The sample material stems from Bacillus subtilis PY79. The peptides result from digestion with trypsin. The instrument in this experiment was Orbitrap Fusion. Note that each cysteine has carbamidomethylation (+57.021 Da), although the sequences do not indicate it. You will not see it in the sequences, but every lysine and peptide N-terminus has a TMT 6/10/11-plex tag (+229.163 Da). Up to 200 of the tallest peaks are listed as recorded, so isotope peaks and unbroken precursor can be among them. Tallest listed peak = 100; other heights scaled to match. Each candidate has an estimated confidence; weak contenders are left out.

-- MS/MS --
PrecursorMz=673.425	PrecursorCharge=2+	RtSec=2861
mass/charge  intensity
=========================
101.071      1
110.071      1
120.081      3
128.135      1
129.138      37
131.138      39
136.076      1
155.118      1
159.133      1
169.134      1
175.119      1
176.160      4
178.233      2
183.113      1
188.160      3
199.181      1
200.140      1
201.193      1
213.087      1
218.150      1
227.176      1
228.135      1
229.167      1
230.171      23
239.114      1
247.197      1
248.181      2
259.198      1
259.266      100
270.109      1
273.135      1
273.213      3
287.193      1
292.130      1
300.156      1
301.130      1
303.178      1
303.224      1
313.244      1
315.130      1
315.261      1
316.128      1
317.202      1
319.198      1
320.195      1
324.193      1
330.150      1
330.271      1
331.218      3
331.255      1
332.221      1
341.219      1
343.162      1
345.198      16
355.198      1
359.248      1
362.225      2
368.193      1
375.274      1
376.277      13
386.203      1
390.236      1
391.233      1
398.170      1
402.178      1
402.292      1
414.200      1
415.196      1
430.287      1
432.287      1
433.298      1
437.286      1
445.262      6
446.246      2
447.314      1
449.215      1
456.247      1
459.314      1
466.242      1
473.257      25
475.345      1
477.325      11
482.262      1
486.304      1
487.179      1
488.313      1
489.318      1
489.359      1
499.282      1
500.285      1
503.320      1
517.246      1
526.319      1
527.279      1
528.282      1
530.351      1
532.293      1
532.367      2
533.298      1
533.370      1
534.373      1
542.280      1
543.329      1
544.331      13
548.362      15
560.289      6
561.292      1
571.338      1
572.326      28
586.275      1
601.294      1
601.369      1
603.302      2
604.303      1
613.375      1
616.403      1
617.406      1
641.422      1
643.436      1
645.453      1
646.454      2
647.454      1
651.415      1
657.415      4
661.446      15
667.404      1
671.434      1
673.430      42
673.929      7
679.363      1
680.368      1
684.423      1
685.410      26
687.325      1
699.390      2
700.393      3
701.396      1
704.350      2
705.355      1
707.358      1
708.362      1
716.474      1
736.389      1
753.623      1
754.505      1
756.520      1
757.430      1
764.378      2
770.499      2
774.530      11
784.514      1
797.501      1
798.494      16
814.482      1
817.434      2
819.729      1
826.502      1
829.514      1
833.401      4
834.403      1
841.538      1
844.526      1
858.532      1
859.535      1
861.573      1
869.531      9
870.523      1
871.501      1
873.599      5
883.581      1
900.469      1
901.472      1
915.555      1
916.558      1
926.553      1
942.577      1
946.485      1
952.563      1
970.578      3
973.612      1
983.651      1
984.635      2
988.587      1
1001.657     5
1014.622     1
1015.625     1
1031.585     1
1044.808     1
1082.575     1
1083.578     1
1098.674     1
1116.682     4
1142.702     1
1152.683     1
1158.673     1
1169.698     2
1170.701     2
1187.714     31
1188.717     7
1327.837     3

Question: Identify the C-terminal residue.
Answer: That is lysine (K).

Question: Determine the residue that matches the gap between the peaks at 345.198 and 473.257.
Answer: A residue mass of 128.059, that of glutamine (Q), matches the observed gap of 128.059.

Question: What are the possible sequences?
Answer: DQVILATK
Reliability: very strong, 99%
Other candidates: none close

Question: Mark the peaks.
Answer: 376.277 (y1+), 477.325 (y2+), 548.362 (y3+), 661.446 (y4+), 774.530 (y5+), 873.599 (y6+), 1001.657 (y7+), 345.198 (b1+), 473.257 (b2+), 572.326 (b3+), 685.410 (b4+), 798.494 (b5+), 869.531 (b6+), 970.578 (b7+), 359.248 (y1-NH3+), 459.314 (y2-H2O+), 530.351 (y3-H2O+), 643.436 (y4-H2O+), 756.520 (y5-H2O+), 983.651 (y7-H2O+), 984.635 (y7-NH3+), 667.404 (b4-H2O+), 952.563 (b7-H2O+), 317.202 (a1+), 445.262 (a2+), 544.331 (a3+), 657.415 (a4+), 770.499 (a5+), 841.538 (a6+), 673.430 (prec++), 199.181 (int IL-CO), 200.140 (int QV-CO), 227.176 (int IL), 228.135 (int QV), 341.219 (int QVI), 101.071 (immonium Q), 230.171 (intact tag), 128.135 (reporter), 129.138 (reporter), 131.138 (reporter), 673.929 (prec++ isotope)

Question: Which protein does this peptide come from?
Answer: Aldo-keto reductase YhdN (yhdN, P80874), residues 77 to 84.

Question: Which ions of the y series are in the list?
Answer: y1, y2, y3, y4, y5, y6 and y7.

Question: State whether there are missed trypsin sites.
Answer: No site was missed.

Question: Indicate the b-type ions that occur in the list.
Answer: b1, b2, b3, b4, b5, b6 and b7.